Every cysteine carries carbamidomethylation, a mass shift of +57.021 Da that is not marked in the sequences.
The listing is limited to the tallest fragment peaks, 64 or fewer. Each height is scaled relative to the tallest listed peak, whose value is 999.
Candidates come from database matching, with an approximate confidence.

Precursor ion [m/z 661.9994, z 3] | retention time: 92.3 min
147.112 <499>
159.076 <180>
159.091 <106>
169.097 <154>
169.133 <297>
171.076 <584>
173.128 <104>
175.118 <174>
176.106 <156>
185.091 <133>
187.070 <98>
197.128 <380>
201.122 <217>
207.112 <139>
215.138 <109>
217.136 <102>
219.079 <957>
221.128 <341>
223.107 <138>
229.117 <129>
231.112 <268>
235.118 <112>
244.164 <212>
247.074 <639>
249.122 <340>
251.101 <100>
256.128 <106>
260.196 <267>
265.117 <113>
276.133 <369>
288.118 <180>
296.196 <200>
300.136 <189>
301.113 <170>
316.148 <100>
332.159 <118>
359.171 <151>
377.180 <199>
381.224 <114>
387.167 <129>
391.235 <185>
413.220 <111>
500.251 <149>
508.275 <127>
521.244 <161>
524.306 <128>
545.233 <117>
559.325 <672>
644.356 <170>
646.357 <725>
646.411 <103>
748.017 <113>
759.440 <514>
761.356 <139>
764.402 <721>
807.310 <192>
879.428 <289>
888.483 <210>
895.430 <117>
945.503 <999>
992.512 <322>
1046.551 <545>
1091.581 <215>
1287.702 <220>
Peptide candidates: {"DMVSYTPVVLDPNTAHPK": 0.99}
Modifications: none; Monoisotopic mass: 1982.9772 Da; Mass error: -0.4 ppm; Explained intensity: 30%; Bond coverage: 9 of 17; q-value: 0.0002; Precursor neutral mass: 1982.976 Da; Residues whose order the peaks leave open: D1-M2, V3-T6, P7-V8, P12-A15
Peak labels:
219.08  a2+
764.40  y7+
247.07  b2+
147.11  y1+
992.51  y9+
879.43  y8+
1287.70  y12+
1091.58  y10+
244.16  y2+
296.20  internal PVV
644.36  y12++
521.24  internal PNTAH
524.31  internal PVVLD
381.22  y3+
Likely co-fragmented peptide: GAFTGEISPAMIK [z=2] - y2+ 260.20, b3+ 276.13, b4+ 377.18, y3+ 391.24, y5+ 559.33, y6+ 646.36, y7+ 759.44, y8+ 888.48, y9+ 945.50, y10+ 1046.55

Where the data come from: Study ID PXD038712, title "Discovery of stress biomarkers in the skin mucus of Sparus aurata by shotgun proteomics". The sample was sourced from Sparus aurata. Proteolysis was carried out with trypsin. Measurements were performed with Q Exactive as the instrument.